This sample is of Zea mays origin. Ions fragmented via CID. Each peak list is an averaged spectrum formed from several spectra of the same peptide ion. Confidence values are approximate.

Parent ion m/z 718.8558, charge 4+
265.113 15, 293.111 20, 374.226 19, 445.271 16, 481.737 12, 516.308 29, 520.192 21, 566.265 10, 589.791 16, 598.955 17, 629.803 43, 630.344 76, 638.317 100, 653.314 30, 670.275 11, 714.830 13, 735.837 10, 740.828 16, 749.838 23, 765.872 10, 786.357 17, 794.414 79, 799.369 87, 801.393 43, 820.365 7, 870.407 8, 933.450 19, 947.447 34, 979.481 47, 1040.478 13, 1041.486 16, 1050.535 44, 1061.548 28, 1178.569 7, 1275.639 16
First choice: YEGTSPAGSHKPNTAVPQAWYNAAAGVK, 90%
PTMs: none; Chemical formula: C128H190N36O40; Theoretical neutral mass: 2871.3940 Da; Matched intensity: 69%; Residues whose order the peaks leave open: Y1-E2, G3-A15, A25-K28
Ion assignments:
m/z 265.113: a2
m/z 293.111: b2
m/z 374.226: y4
m/z 445.271: y5
m/z 481.737: y9-NH3++
m/z 516.308: y6
m/z 520.192: b5-H2O
m/z 589.791: y11++
m/z 629.803: y12-NH3++
m/z 630.344: y7
m/z 638.317: y12++
m/z 740.828: b15-H2O++
m/z 749.838: b15++
m/z 786.357: b22+++
m/z 799.369: b16++
m/z 947.447: b19++
m/z 979.481: y9
m/z 1040.478: b20++
m/z 1050.535: y10
m/z 1178.569: y11
m/z 1275.639: y12